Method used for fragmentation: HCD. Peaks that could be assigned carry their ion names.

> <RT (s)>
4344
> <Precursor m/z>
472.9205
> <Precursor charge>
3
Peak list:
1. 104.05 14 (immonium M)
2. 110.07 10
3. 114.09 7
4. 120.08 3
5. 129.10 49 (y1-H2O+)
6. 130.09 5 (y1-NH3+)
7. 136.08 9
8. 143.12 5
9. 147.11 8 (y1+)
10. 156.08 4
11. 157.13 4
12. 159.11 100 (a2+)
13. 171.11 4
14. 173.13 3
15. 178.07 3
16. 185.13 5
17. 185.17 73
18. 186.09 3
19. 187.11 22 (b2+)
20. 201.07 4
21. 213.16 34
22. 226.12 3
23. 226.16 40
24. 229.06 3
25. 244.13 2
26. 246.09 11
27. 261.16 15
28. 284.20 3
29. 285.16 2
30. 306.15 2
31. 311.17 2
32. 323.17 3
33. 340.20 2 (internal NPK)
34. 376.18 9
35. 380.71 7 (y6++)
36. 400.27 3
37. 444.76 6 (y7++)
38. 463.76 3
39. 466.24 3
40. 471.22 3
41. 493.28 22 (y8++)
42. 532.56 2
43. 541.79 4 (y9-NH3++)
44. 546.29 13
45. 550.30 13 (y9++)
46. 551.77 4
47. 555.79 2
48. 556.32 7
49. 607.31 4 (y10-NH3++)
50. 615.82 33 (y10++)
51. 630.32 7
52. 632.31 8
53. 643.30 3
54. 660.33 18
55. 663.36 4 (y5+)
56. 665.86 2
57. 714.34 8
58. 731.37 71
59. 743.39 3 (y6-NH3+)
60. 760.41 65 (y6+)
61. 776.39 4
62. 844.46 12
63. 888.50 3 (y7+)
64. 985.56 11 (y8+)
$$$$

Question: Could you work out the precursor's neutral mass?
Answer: Mass (neutral) 1415.740 Da, computed as (m/z − 1.00728) × 3.

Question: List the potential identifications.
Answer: {"SVMNPKPSSWRK": "almost certain"}

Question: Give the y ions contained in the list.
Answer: y1, y5, y6, y7, y8, y9 and y10.